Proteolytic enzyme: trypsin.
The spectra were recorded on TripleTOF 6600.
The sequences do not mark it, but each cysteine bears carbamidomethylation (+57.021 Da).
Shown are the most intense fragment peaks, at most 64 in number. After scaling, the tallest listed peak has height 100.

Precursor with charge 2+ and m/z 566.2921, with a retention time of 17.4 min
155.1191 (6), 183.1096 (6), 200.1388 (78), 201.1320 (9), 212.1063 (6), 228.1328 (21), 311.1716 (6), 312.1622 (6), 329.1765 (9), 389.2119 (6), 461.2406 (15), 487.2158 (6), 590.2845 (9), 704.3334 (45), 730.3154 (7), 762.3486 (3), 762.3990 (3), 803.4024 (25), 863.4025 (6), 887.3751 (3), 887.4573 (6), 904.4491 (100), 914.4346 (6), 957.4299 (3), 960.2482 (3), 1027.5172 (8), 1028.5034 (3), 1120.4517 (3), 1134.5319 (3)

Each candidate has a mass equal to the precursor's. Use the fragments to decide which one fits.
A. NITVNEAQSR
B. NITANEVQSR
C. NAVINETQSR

A; NITVNEAQSR.

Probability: 99%
What each peak is:
y(8) 904.45
a(2) 200.14
y(6) 704.33
y(7) 803.40
b(2) 228.13
y(4) 461.24
b(3) 329.18
y(5) 590.28
b(3)-H2O 311.17